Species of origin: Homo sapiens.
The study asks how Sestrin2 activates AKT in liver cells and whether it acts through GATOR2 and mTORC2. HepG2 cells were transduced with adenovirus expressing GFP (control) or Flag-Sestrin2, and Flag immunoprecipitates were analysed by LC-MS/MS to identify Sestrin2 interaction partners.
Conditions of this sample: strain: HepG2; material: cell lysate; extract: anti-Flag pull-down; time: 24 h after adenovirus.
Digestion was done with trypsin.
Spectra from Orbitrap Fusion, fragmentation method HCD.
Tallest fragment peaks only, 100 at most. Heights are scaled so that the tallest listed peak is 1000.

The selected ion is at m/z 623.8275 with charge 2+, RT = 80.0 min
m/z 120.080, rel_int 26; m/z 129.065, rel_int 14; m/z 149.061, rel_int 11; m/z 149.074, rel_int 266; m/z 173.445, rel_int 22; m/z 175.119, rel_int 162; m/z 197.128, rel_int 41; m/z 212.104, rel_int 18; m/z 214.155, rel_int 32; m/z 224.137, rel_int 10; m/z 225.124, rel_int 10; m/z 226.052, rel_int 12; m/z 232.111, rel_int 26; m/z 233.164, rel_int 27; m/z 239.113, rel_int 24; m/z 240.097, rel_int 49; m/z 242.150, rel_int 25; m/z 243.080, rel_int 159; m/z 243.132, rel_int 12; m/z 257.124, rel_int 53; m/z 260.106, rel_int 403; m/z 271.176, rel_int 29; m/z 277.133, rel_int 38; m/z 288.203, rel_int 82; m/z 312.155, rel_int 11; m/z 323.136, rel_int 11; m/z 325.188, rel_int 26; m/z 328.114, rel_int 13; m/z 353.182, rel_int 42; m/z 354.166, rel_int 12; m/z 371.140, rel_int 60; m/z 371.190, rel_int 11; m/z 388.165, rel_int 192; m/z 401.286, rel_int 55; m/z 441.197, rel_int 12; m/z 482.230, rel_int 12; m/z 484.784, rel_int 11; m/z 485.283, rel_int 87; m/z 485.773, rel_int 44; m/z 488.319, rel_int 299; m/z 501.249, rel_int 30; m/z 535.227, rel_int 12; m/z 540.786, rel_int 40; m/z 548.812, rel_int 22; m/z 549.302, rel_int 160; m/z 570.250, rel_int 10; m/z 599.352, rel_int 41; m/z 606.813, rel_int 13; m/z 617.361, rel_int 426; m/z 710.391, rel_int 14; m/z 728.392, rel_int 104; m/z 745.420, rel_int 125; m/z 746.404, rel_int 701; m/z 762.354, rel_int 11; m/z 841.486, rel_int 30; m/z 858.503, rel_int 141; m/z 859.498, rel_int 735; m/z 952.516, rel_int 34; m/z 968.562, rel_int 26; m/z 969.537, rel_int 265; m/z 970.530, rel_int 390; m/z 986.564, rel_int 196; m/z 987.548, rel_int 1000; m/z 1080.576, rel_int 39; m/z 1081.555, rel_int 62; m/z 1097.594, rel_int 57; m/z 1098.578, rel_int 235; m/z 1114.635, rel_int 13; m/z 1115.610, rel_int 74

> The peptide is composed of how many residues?
10 amino acid residues.

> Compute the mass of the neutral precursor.
1245.640 Da = 2 × (m/z − 1.00728).

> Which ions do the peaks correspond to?
y1+ +R at 175.119, y2+ +L at 288.203, y3+ +L at 401.286, y4+ +S at 488.319, y5+ +E at 617.361, y6+ +Q(deam) at 746.404, y8+ +QL at 987.548, y9+ +Q at 1115.610, b2+ +MQ at 260.106, b3+ +Q at 388.165, b4+ +L at 501.249, y2-NH3+ at 271.176, y5-H2O+ at 599.352, y6-H2O+ at 728.392, y7-H2O+ at 841.486, y8-H2O+ at 969.537, y9-H2O+ at 1097.594, y9-NH3+ at 1098.578, y9-H2O++ at 549.302, b2-NH3+ at 243.080, b3-NH3+ at 371.140, a2+ at 232.111, int. QL-CO at 214.155, int. QL at 242.150, int. LQ(deam) at 243.132, int. QQ at 257.124, int. QLQ(deam) at 371.190

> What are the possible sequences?
#1 MQQLQ(deam)ESLLR (almost certain)

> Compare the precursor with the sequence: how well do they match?
Expected m/z 623.8266; deviation +1.4 ppm.

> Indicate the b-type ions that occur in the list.
b2, b3 and b4.

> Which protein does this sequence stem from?
Sestrin-2 (SESN2, P58004), residues 265 to 274.

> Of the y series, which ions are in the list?
y1, y2, y3, y4, y5, y6, y8 and y9.